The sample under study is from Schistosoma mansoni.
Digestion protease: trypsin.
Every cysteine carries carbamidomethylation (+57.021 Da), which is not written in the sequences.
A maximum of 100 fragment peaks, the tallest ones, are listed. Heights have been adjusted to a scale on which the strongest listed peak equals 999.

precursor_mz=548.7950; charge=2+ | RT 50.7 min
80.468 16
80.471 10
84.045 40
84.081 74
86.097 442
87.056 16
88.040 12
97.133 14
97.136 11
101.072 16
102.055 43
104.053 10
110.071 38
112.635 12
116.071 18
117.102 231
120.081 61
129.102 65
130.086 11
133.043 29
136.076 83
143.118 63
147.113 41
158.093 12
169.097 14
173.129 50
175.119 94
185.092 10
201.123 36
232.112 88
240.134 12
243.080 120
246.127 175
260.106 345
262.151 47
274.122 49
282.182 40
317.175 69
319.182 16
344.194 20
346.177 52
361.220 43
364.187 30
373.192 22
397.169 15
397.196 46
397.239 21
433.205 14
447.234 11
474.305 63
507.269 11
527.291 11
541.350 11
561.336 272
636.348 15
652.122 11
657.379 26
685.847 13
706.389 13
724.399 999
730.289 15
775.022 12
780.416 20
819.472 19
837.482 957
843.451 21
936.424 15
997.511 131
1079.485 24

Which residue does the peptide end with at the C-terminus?
The residue is arginine (R).

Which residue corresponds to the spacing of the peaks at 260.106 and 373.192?
The match is leucine or isoleucine (L/I): gap 113.086, residue mass 113.084.

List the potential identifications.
{"VCIYSLVSR": "near certain"}

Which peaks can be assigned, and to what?
imm. L/I (86.097); imm. C(cam) (133.043); imm. Y (136.076); y1-17 (158.093); int. SL-28 (173.129); y1 (175.119); int. SL (201.123); a2 (232.112); int. CI-28 (246.127); b2 (260.106); y2 (262.151); int. CI (274.122); y3-17 (344.194); int. IYS-18 (346.177); y3 (361.220); int. IYS (364.187); b3 (373.192); y4 (474.305); y5 (561.336); y6-18 (706.389); y6 (724.399); y7-18 (819.472); y7 (837.482); y8 (997.511)

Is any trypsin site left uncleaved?
The peptide contains none.

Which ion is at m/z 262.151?
You are looking at y2 at m/z 262.151, which corresponds to the last 2 residues (SR), charge 1+.